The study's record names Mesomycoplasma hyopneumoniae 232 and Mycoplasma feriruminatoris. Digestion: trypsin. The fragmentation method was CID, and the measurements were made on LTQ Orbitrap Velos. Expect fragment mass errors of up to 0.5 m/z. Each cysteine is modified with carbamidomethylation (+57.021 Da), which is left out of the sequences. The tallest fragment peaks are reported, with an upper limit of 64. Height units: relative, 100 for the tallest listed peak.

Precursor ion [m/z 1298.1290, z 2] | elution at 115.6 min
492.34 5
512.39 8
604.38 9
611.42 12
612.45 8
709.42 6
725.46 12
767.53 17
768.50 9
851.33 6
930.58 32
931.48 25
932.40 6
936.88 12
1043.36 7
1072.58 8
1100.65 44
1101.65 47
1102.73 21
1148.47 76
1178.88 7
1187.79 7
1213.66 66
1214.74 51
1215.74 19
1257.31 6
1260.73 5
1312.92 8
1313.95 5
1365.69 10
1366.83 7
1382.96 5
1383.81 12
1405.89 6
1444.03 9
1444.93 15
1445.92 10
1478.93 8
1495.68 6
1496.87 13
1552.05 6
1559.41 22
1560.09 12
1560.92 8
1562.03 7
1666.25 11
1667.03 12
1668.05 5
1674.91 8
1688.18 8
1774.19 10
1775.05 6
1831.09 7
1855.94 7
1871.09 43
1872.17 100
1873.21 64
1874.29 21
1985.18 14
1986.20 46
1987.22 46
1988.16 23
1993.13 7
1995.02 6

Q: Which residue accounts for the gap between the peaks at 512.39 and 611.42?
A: Measured gap 99.03 versus residue mass 99.07: a match to valine (V).

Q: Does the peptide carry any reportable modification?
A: The answer is no.

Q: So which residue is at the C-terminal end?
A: Lysine, i.e. K.

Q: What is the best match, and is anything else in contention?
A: DGEPIVNPSQDMVLGLYYLSQEK - highly likely

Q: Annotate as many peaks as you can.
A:
- y10, 1213.66
- y10 isotope, 1214.74
- y9, 1100.65
- y16, 1871.09
- y7, 930.58
- y6, 767.53
- y17, 1985.18
- b7, 725.46
- b6, 611.42
- b13-NH3, 1365.69
- y12, 1444.03
- y5, 604.38
- y6 isotope, 768.50
- b5, 512.39
- y11, 1312.92
- b13-NH3 isotope, 1366.83
- b14, 1495.68
- y11 isotope, 1313.95

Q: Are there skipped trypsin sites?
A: No missed cleavages.

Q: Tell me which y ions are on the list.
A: y5, y6, y7, y9, y10, y11, y12, y16 and y17.

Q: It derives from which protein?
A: DNA-directed RNA polymerase subunit beta' (rpoC, Q5ZZS2, Mesomycoplasma hyopneumoniae), residues 578 to 600.

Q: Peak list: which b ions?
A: b5, b6, b7 and b14.